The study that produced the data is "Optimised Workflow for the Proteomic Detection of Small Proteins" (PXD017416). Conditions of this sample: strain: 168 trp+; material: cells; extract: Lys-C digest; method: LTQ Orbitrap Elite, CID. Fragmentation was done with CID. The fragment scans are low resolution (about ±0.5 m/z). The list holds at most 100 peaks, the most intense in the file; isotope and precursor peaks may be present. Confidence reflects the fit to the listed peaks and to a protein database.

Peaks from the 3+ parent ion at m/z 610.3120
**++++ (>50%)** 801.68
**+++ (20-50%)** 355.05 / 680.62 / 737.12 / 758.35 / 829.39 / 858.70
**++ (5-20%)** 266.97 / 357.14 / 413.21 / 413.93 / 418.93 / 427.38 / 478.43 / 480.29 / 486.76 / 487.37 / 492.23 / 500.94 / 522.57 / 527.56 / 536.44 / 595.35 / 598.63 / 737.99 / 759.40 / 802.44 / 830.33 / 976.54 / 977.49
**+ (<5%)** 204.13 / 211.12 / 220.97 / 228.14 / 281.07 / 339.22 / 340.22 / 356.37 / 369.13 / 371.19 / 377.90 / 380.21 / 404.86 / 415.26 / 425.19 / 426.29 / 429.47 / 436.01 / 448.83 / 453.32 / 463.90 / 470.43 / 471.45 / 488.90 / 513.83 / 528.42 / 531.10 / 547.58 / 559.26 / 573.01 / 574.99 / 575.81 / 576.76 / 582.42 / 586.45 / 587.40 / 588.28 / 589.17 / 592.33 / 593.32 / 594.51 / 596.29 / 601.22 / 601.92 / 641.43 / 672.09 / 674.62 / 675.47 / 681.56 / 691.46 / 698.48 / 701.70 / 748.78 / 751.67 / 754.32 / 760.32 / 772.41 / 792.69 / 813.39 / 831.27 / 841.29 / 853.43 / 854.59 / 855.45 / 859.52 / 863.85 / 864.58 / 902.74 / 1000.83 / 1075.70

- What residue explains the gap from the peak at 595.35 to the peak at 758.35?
  Gap of 163.00 observed, consistent with residue mass 163.06 for tyrosine (Y).

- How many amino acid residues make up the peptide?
  15 residues long.

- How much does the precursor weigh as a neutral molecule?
  1827.914 Da [(m/z − 1.00728) × 3].

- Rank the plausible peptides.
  {"LNEIQRVFAYDFEGK": "near certain"}

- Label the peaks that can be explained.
  y(13)++ (801.68), y(11)++ (680.62), y(12)++ (737.12), y(7) (829.39), y(6) (758.35), y(14)++ (858.70), y(8) (976.54), y(5) (595.35), y(7) M+1 (830.33), b(9)++ (536.44), y(6) M+1 (759.40), b(8)++ (500.94), y(4) (480.29), b(7)++ (427.38), b(3) (357.14), y(8) M+1 (977.49), y(5) M+1 (596.29), y(8)++ (488.90), b(2) (228.14), b(7) (853.43), b(4) (470.43), b(11)++ (675.47), b(7) M+1 (854.59), y(7)++ (415.26), y(2) (204.13), b(2)-NH3 (211.12), b(3)-NH3 (340.22)

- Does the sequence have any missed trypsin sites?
  1 (after R6).

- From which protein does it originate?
  UTP--glucose-1-phosphate uridylyltransferase (gtaB, Q05852), residues 237 to 251; the same sequence is also encoded elsewhere (other genes: 1).

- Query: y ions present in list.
  y2, y4, y5, y6, y7, y8, y11, y12, y13 and y14.